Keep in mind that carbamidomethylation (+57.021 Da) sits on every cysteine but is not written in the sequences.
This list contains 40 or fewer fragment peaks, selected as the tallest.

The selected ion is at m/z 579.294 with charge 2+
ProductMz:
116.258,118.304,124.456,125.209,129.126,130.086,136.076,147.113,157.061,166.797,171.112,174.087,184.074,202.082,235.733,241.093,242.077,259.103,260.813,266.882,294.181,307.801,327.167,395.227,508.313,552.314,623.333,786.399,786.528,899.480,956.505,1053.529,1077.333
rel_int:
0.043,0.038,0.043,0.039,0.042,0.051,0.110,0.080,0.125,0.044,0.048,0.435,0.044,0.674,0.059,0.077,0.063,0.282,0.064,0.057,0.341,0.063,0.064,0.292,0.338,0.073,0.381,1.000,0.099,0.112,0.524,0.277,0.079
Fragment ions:
ion	m/z
y1	147.113
y2	294.181
y3	395.227
y4	508.313
y5	623.333
y6	786.399
y7	899.480
y8	956.505
b2	202.082
b3	259.103
y1-17	130.086
b2-18	184.074
b3-18	241.093
b3-17	242.077
a2	174.087
GL internal	171.112
Imm-Y	136.076
Possible identities: {"NSGLYN[Deamidated]ITFK": "secure"}
Chemical formula: C53H80N12O17; Calculated monoisotopic mass: 1156.5764 Da; Intensity explained: 80%; Protein match: Interleukin-17 receptor D (IL17RD, Q8NFM7); Location: 50-59; Species: Homo sapiens; Neutral mass: 1156.573 Da

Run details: Species of origin: Homo sapiens. Digested with trypsin. The fragments were produced by HCD.